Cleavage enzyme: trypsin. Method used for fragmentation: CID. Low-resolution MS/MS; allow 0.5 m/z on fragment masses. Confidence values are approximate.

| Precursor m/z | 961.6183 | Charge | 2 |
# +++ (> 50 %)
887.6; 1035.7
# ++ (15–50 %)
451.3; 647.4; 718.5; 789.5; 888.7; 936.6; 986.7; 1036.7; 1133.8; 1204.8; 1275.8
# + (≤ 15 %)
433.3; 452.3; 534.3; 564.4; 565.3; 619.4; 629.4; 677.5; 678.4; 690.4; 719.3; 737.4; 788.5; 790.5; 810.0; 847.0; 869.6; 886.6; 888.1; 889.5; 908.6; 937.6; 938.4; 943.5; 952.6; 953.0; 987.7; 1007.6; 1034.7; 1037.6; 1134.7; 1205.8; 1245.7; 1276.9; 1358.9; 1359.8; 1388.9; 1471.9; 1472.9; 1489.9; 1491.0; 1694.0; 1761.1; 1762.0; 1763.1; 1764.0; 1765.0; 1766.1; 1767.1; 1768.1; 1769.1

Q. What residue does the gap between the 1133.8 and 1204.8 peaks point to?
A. The residue mass of alanine (A) is 71.0, which matches the gap of 71.0.

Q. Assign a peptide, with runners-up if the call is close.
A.
1. [TMTpro]-QTLAAFVPLLLK[TMTpro]	very strong

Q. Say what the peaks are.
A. 451.3 -> y1, 452.3 -> y1 13C, 534.3 -> b2, 564.4 -> y2, 565.3 -> y2 13C, 619.4 -> a3, 629.4 -> b3-H2O, 647.4 -> b3, 677.5 -> y3, 678.4 -> y3 13C, 690.4 -> a4, 718.5 -> b4, 719.3 -> b4 13C, 789.5 -> b5, 869.6 -> y5-H2O, 887.6 -> y5, 908.6 -> a6, 936.6 -> b6, 937.6 -> b6 13C, 952.6 -> parent-H2O++, 986.7 -> y6, 987.7 -> y6 13C, 1007.6 -> a7, 1035.7 -> b7, 1036.7 -> b7 13C, 1133.8 -> y7, 1134.7 -> y7 13C, 1204.8 -> y8, 1205.8 -> y8 13C, 1245.7 -> b9, 1275.8 -> y9, 1276.9 -> y9 13C, 1358.9 -> b10, 1359.8 -> b10 13C, 1388.9 -> y10, 1471.9 -> b11, 1489.9 -> y11, 1491.0 -> y11 13C

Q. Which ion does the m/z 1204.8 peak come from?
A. What appears at m/z 1204.8 is y8, namely the last 8 residues (AFVPLLLK), charge 1+.

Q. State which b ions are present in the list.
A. b2, b3, b4, b5, b6, b7, b9, b10 and b11.

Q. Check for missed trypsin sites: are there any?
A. Missed sites: 0.

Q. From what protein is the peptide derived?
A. Condensin complex subunit 1 (NCAPD2, Q15021), residues 1009 to 1020.